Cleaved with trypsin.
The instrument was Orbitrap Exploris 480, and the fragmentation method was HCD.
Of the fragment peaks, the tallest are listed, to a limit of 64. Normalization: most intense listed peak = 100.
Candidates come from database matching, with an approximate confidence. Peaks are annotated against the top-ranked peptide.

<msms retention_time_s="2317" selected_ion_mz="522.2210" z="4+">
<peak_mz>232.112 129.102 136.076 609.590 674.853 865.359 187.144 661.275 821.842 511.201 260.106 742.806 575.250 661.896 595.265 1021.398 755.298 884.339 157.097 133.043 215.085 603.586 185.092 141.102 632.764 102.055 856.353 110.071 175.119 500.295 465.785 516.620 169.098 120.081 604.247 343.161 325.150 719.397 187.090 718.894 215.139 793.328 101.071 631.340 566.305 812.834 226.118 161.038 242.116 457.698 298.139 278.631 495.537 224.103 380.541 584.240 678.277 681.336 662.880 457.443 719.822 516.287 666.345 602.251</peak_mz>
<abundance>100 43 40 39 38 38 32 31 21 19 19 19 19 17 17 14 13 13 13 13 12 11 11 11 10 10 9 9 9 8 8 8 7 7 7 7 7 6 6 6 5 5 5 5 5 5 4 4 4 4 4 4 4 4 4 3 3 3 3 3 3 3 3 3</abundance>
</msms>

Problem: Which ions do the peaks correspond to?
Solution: [(110.07, "immonium H"), (133.04, "a1"), (136.08, "immonium Y"), (157.10, "internal-PS-CO"), (175.12, "y1"), (185.09, "internal-PS"), (224.10, "internal-PSG-H2O"), (232.11, "a2"), (242.12, "internal-PSG"), (260.11, "b2"), (298.14, "y4 2+"), (343.16, "internal-PSGT"), (457.44, "y15 4+"), (457.70, "y15 4+ isotope"), (495.54, "y11 3+"), (511.20, "y7 2+"), (575.25, "y8 2+"), (595.27, "y4"), (609.59, "y15 3+"), (632.76, "y9 2+"), (661.28, "y10 2+"), (742.81, "y11 2+"), (755.30, "y5"), (793.33, "y12 2+"), (812.83, "y13-H2O 2+"), (821.84, "y13 2+"), (856.35, "y14-H2O 2+"), (865.36, "y14 2+"), (884.34, "y6"), (1021.40, "y7")]

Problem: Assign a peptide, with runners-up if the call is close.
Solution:
#1 C(+57.02)VPSGTYGN(+0.98)KHQ(+0.98)C(+57.02)PC(+57.02)YR | 98%